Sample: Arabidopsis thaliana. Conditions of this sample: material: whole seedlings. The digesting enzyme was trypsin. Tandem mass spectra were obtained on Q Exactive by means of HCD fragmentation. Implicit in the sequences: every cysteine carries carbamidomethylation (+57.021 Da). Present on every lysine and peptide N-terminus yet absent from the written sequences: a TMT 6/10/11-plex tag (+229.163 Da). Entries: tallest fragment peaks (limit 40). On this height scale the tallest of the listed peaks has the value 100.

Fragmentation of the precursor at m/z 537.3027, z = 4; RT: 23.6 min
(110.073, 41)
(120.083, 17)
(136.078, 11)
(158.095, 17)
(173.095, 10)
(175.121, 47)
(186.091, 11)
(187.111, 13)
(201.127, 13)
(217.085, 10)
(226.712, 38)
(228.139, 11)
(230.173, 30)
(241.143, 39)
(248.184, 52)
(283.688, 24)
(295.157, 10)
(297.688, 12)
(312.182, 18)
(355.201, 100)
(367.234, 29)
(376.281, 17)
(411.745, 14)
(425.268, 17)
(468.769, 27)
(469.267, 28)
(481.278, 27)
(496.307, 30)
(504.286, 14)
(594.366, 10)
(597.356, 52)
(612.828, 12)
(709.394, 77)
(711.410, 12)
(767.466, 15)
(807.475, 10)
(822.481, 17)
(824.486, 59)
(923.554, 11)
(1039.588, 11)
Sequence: HNLDINATDVGGLTALHR (near certain)
Modified residues: only the fixed ones | Molecular formula: C89[13C]4H153N28[15N]O29 | Matched intensity: 77% | Bond coverage: 15 of 17 | Stretches of unproven order: T8-D9, G12-L13
Peaks accounted for: y1 = 175.121; y2 = 312.182; y3 = 425.268; y4 = 496.307; y5 = 597.356; y7 = 767.466; y8 = 824.486; y9 = 923.554; b1 = 367.234; b2 = 481.278; b2^2+ = 241.143; b3 = 594.366; b3^2+ = 297.688; b4 = 709.394; b4^2+ = 355.201; b5 = 822.481; b5^2+ = 411.745; b6^2+ = 468.769; b7^2+ = 504.286; y1-17 = 158.095; y2-17 = 295.157; AT internal = 173.095; NA internal = 186.091; TD internal = 217.085; NL internal = 228.139; imm(H) = 110.073; tag ion = 230.173; b6^2+ 13C = 469.267